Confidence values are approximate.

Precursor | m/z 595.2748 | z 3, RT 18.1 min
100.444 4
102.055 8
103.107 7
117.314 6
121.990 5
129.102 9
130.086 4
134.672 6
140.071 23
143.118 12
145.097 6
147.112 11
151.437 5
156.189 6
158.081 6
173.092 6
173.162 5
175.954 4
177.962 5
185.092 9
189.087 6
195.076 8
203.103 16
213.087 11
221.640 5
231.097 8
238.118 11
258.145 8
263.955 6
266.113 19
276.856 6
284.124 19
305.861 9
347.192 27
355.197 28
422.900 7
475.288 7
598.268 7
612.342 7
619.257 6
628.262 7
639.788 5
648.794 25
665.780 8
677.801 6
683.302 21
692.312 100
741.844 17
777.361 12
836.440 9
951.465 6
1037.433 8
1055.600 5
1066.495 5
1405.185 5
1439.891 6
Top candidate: ETAVSTEDDSHHKAEK
Reliability: 99%
Mods: none | Chemical formula: C72H114N22O31 | Theoretical neutral mass: 1782.8020 Da | Precursor error: +0.3 ppm | Protein: SPARC-like protein 1 (SPARCL1, Q14515) | Position in protein: 55-70 | Stretches of unproven order: E1-T2, S10-H11, A14-E15
Peak assignments: y1 at 147.112; y3 at 347.192; y4 at 475.288; y5 at 612.342; y7 at 836.440; y8 at 951.465; y9 at 1066.495; y10 2+ at 598.268; y11 2+ at 648.794; y12 2+ at 692.312; y13 2+ at 741.844; y14 2+ at 777.361; b2 at 231.097; y1-H2O at 129.102; y1-NH3 at 130.086; y2-H2O at 258.145; y11-H2O 2+ at 639.788; y12-H2O 2+ at 683.302; b2-H2O at 213.087; b3-H2O at 284.124; a1 at 102.055; a2 at 203.103; int TA-CO at 145.097; int TA at 173.092; int ST at 189.087

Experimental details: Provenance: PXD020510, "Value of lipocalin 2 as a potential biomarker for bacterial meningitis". Material from Homo sapiens was analysed. The sample: material: cerebrospinal fluid. Proteolysis was carried out with trypsin. MS/MS acquired on Q Exactive HF.